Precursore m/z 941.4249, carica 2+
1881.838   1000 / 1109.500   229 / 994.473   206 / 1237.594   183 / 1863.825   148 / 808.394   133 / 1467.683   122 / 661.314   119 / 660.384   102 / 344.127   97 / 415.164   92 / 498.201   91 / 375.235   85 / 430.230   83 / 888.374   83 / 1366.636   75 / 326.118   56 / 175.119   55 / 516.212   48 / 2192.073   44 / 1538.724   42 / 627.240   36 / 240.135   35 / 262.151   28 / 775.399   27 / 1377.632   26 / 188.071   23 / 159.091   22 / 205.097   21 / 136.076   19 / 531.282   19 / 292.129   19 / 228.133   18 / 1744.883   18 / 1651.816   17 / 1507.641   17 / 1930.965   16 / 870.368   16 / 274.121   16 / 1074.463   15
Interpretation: C[Pyro-carbamidomethyl]SLATEKDWFGNDISR (confidence 75%) or none of these (confidence 25%)
Observed mass: 1880.835 Da
Explained peaks: 175.119: y1, 262.151: y2, 375.235: y3, 808.394: y7, 994.473: y8, 1109.500: y9, 1237.594: y10, 1366.636: y11, 1467.683: y12, 1538.724: y13, 1651.816: y14, 344.127: b3, 415.164: b4, 516.212: b5, 888.374: b8, 1074.463: b9, 326.118: b3-H2O, 498.201: b5-H2O, 627.240: b6-H2O, 870.368: b8-H2O, 1881.838: precursor, 205.097: internal FG, 430.230: internal ATEK, 159.091: immonium W

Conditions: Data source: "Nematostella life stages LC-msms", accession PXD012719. Organism(s): Nematostella vectensis. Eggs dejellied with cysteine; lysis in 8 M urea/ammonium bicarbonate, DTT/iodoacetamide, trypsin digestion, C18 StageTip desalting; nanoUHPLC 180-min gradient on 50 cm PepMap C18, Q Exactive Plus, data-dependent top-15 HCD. Enzyme: trypsin. The software merged each recognised isotope cluster into one peak at charge 1.